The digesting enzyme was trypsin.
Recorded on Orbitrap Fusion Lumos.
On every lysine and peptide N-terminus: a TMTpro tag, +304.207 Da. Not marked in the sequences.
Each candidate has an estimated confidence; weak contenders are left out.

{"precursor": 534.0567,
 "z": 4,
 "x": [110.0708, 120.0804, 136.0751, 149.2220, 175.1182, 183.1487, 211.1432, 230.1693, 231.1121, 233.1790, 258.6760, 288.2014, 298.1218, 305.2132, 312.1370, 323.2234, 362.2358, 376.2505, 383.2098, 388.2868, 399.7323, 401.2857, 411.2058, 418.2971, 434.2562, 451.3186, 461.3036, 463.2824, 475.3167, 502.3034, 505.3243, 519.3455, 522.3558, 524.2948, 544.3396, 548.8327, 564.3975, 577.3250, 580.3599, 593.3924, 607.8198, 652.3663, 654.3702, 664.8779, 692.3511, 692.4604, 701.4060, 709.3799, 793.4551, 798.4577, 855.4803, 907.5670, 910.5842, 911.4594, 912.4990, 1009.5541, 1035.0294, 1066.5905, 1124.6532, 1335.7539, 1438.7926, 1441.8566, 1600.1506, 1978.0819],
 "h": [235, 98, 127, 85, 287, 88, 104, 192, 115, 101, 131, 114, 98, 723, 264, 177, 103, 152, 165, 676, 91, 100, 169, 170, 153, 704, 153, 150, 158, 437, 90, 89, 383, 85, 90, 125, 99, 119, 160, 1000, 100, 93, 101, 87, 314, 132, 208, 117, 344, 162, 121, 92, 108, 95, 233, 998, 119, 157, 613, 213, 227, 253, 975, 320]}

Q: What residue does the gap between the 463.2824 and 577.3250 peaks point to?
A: A residue mass of 114.0429, that of asparagine (N), matches the observed gap of 114.0426.

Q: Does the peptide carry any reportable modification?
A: Negative.

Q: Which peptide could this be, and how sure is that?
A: GTNDKPGGPHYILR (confidence 99%)

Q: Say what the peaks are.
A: 110.0708: immonium H, 136.0751: immonium Y, 175.1182: y1, 288.2014: y2, 305.2132: intact tag, 362.2358: b1, 399.7323: y6^2, 401.2857: y3, 463.2824: b2, 577.3250: b3, 692.3511: b4, 701.4060: y5, 798.4577: y6, 855.4803: y7, 912.4990: y8, 1009.5541: y9, 1124.6532: b5, 1335.7539: b8, 1441.8566: y10

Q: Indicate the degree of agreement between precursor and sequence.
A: The theoretical value, m/z 534.0570, yields a relative error of -0.5 ppm.

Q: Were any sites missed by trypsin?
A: None.

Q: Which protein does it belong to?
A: Delta-1-pyrroline-5-carboxylate dehydrogenase, mitochondrial (Aldh4a1, Q8CHT0), residues 526 to 539.